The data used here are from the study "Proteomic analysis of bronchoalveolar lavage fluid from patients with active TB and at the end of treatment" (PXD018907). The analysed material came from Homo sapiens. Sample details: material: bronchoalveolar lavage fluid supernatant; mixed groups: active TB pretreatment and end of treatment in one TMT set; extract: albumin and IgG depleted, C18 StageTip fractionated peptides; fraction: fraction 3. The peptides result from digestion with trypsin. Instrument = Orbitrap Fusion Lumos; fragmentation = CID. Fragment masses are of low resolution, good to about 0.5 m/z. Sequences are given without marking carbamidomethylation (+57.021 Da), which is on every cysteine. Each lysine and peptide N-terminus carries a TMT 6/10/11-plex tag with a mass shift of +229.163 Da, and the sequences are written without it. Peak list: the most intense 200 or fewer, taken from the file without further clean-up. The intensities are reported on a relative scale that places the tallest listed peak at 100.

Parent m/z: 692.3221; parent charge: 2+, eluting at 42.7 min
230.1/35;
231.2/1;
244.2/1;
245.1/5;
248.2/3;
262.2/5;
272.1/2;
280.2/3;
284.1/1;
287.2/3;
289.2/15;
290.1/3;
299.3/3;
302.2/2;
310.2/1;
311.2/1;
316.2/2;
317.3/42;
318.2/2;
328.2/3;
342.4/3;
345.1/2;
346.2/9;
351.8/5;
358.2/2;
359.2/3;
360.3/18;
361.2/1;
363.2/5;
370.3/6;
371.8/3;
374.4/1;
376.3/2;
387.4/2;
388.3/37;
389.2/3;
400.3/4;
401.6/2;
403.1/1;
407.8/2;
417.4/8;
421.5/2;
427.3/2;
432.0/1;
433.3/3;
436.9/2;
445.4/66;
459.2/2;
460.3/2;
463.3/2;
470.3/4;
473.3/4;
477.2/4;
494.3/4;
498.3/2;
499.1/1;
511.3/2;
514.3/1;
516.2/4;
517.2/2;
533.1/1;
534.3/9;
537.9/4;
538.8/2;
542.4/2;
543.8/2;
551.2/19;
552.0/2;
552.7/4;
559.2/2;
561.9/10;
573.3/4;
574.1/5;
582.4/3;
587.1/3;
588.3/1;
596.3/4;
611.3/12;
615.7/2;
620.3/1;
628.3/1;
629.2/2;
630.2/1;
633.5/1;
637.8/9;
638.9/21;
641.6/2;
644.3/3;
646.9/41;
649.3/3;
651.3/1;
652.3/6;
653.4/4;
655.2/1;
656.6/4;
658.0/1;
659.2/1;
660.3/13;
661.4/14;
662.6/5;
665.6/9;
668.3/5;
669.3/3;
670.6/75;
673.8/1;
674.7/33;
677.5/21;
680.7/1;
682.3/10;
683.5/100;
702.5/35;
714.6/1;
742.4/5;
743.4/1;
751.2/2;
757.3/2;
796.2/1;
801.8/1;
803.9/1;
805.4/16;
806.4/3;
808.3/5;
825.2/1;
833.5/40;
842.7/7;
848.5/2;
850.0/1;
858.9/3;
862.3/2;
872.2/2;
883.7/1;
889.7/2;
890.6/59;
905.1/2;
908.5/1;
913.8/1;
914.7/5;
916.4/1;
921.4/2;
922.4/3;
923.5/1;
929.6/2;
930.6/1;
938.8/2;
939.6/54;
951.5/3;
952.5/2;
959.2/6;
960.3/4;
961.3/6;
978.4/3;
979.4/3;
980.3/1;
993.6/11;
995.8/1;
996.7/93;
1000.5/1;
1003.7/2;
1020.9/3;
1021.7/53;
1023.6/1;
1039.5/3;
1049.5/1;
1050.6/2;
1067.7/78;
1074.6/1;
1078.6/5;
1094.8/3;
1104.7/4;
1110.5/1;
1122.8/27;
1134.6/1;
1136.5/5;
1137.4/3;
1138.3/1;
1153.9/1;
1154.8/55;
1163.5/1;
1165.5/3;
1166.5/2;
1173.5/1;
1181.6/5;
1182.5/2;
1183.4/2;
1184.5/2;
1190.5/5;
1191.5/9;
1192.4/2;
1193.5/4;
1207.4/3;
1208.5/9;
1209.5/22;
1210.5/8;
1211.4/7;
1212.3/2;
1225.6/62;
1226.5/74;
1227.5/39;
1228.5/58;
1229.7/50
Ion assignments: 494.3 y4; 551.2 y5 +G; 682.3 y6 +M; 842.7 y7 +C; 939.6 y8 +P; 996.7 y9 +G; 1067.7 y10 +A; 317.3 b1 +S; 388.3 b2 +A; 445.4 b3 +G; 542.4 b4 +P; 702.5 b5 +C; 833.5 b6 +M; 890.6 b7 +G; 1021.7 b8 +M; 1122.8 b9 +T; 1209.5 b10 +S; 346.2 y3-NH3; 665.6 y6-NH3; 1003.7 b8-H2O; 1104.7 b9-H2O; 289.2 a1; 360.3 a2; 417.4 a3; 993.6 a8; 534.3 y5-NH3 or y10^2; 683.5 parent-H2O^2; 389.2 b2+i; 1210.5 b10+i
Proposed peptide: SAGPCMGMTSR (99%)
Modified residues: only the fixed ones
Chemical formula: C51[13C]4H95N16[15N]O18S3
Theoretical neutral mass: 1382.6308 Da
Mass error: -0.8 ppm
Explained intensity: 45%
Bonds covered: 10 of 10
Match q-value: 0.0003
Protein's organism: Homo sapiens
Termini: one end was not made by the enzyme
Stretches of unproven order: none